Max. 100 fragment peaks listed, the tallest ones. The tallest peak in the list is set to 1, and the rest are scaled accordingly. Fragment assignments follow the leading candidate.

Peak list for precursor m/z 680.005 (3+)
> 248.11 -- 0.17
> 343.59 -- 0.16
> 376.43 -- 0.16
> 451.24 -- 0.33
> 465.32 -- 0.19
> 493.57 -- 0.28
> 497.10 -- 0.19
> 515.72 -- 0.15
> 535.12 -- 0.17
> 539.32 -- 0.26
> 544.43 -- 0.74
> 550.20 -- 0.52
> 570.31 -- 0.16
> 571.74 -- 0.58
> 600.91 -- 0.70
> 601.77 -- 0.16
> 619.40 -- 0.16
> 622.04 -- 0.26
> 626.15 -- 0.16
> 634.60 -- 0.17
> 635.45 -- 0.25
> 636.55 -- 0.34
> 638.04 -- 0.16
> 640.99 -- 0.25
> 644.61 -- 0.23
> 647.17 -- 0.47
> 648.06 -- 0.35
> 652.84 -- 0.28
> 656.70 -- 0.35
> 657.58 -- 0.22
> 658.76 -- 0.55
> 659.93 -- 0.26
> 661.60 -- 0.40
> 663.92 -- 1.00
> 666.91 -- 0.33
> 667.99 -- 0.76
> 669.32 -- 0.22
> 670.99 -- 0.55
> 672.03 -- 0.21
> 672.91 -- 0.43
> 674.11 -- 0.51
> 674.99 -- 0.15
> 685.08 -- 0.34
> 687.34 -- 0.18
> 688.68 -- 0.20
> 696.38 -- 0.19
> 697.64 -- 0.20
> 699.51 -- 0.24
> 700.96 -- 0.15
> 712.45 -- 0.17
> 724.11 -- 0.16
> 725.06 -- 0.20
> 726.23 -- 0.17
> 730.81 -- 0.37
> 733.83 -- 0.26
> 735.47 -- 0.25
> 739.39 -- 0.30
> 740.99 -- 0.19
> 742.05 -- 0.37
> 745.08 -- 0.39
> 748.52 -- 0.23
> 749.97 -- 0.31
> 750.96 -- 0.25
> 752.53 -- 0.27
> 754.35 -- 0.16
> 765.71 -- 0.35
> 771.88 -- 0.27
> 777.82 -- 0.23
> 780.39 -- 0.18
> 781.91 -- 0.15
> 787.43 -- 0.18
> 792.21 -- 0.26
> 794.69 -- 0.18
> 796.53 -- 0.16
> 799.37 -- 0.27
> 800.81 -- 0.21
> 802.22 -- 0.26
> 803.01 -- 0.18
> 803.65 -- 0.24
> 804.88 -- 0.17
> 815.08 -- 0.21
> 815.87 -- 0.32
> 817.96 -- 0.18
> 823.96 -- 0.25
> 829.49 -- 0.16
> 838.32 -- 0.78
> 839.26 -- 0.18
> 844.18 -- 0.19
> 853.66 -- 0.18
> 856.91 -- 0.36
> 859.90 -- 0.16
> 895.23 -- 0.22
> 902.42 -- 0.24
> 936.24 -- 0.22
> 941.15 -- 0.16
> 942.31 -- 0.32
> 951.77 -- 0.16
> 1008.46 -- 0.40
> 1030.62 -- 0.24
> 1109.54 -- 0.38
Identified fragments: 465.32 (b6(2+)); 544.43 (b8(2+)); 550.20 (y5); 600.91 (b9(2+)); 674.11 (precursor-H2O(3+)); 745.08 (b11(2+)); 799.37 (b5-NH3); 838.32 (y7); 839.26 (y7 13C); 853.66 (b13(2+)); 1008.46 (y9); 1030.62 (b7); 1109.54 (y10)
Peptide: (+229.16)-RMPAMLTGLC(+57.02)QGC(+57.02)GTR
ID confidence: 99%
Modifications: a TMT 6/10/11-plex tag on the N-terminus, carbamidomethylation on C10 and carbamidomethylation on C13
Formula: C79[13C]4H145N26[15N]O24S4
Monoisotopic mass: 2036.9943 Da
Share of listed intensity explained: 20%
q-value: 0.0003
Protein match: Cell surface hyaluronidase CEMIP2 (CEMIP2, Q9UHN6)
Protein positions: 1183-1198
Order not shown by the fragments: R1-L6, C10-Q11, G12-C13, G14-R16

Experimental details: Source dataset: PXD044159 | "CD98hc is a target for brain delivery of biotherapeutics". This sample is of Homo sapiens origin. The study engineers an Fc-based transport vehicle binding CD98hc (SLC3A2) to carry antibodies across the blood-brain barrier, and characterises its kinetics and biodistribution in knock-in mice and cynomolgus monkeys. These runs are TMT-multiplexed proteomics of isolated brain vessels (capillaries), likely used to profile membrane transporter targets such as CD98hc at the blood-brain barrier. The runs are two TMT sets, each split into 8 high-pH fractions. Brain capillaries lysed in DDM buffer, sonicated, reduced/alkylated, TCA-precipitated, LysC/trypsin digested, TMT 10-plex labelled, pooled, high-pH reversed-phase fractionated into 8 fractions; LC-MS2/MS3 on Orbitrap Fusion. Peptides were generated by digestion with trypsin. For these measurements the instrument was Orbitrap Fusion and fragmentation was done by CID. Fragment masses are of low resolution, good to about 0.5 m/z.